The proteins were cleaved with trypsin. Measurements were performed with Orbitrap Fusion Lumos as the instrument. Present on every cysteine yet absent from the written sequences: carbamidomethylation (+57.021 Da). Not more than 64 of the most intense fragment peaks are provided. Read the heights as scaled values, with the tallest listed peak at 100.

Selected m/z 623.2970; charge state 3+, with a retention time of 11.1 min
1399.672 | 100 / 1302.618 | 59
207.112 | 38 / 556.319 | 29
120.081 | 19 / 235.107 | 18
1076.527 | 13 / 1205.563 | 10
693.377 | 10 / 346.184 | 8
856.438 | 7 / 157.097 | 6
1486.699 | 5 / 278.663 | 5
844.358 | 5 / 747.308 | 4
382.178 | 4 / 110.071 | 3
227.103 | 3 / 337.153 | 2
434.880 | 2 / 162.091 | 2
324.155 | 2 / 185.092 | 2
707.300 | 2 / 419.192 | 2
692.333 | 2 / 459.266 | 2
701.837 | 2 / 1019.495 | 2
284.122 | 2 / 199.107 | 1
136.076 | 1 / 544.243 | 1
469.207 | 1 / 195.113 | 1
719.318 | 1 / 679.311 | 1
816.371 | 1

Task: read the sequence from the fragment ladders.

Taking the precursor at m/z 623.2970 with its charge of 3+, we get a neutral mass of 1866.869 Da.

y ladder from the C-terminus, baseline water + proton = 19.018:
y(n) 346.184: +327.166 = an unassigned stretch
y(n) 459.266: +113.082 = L/I
y(n) 556.319: +97.053 = P
y(n) 693.377: +137.058 = H
y(n) 856.438: +163.061 = Y
y(n) 1019.495: +163.057 = Y
y(n) 1076.527: +57.032 = G
y(n) 1205.563: +129.036 = E
y(n) 1302.618: +97.055 = P
y(n) 1399.672: +97.054 = P
y(n) 1486.699: +87.027 = S
From the end of the y ladder to the whole peptide (MH+): 381.18 = an unassigned stretch

b series from the N-terminal end, starting value H+ (1.007):
b2 235.107: +234.100 = a gap (could be A + Y, or F + S, or H + P, in either order)
b3 382.178: +147.071 = F
b4 469.207: +87.029 = S

Partial sequence: {234.100}FSPPEGYYHPL{327.166}. L stands for leucine or isoleucine, which have the same mass.

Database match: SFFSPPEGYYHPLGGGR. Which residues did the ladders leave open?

Gap 234.100 -> SF (234.100)
Gap 327.166 -> GGGR (327.166)
Peptide mass: 1866.869 Da (calculated).

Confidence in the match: 0.99
What each peak is:
m/z 110.07: immonium H
m/z 120.08: immonium F
m/z 136.08: immonium Y
m/z 157.10: SP-CO internal
m/z 185.09: SP internal
m/z 195.11: PP internal
m/z 199.11: PE-CO internal
m/z 207.11: a2
m/z 227.10: PE internal
m/z 235.11: b2
m/z 278.66: y6^2
m/z 284.12: PEG internal
m/z 324.16: PPE internal
m/z 346.18: y4
m/z 382.18: b3
m/z 459.27: y5
m/z 469.21: b4
m/z 556.32: y6
m/z 693.38: y7
m/z 707.30: PPEGYY internal
m/z 747.31: PEGYYH internal
m/z 856.44: y8
m/z 1019.50: y9
m/z 1076.53: y10
m/z 1205.56: y11
m/z 1302.62: y12
m/z 1399.67: y13
m/z 1486.70: y14